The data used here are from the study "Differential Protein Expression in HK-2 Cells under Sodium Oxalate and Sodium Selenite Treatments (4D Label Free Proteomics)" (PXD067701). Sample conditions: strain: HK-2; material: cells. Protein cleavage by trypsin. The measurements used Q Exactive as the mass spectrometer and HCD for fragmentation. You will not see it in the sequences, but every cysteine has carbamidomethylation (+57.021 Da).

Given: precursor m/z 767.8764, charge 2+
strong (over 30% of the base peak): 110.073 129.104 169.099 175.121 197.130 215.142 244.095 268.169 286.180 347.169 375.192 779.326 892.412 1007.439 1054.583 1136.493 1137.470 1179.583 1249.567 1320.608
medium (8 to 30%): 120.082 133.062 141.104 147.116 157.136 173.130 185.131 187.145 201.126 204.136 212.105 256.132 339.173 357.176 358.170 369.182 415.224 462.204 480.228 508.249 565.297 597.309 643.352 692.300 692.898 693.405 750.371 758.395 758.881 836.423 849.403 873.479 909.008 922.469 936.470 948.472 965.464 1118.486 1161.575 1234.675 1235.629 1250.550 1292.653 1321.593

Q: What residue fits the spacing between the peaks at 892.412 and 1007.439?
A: Gap: 115.027 | Match: aspartate (D) | Residue mass: 115.027

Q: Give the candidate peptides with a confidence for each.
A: ITALEDISTEDGDR (confidence 0.99)

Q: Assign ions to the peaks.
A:
* 779.326 = y(7)
* 1136.493 = y(10)
* 268.169 = b(3)-H2O
* 1007.439 = y(9)
* 1320.608 = y(12)
* 197.130 = b(2)-H2O
* 892.412 = y(8)
* 1249.567 = y(11)
* 286.180 = b(3)
* 215.142 = b(2)
* 347.169 = y(3)
* 175.121 = y(1)
* 187.145 = a(2)
* 692.300 = y(6)
* 462.204 = y(4)
* 415.224 = TALE internal

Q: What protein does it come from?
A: Centromere/kinetochore protein zw10 homolog (ZW10, O43264), residues 668 to 681.

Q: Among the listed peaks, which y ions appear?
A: y1, y3, y4, y6, y7, y8, y9, y10, y11 and y12.